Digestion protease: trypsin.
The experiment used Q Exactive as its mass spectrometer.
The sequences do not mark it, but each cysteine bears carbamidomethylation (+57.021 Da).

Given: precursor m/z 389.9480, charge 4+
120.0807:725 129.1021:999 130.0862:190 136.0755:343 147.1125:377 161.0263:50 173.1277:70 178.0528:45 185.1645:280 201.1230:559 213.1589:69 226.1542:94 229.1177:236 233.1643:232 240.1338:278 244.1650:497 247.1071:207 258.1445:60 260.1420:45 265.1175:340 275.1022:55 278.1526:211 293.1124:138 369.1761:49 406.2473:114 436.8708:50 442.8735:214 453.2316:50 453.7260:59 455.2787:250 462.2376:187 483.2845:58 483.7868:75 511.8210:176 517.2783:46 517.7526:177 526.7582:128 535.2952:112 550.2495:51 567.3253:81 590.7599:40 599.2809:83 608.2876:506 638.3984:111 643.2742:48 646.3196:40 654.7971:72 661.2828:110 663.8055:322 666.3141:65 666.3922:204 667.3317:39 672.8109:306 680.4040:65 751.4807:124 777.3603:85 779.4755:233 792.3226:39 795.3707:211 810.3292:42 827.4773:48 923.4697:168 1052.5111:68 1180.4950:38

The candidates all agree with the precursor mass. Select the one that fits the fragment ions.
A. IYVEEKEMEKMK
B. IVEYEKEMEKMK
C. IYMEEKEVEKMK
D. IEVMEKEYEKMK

Choice B (IVEYEKEMEKMK).

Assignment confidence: near certain, 99%
Peak assignments:
129.1021 → y1-18
608.2876 → y9^2
147.1125 → y1
136.0755 → imm Y
663.8055 → y10-18^2
672.8109 → y10^2
185.1645 → a2
795.3707 → y6
278.1526 → y2
130.0862 → y1-17
462.2376 → y7^2
517.7526 → y8-18^2
923.4697 → y7
526.7582 → y8^2
406.2473 → y3
535.2952 → y4
777.3603 → y6-18
599.2809 → y9-18^2
213.1589 → b2
1052.5111 → y8
453.7260 → y7-17^2
550.2495 → int EYEK
453.2316 → y7-18^2
517.2783 → y4-18
260.1420 → y2-18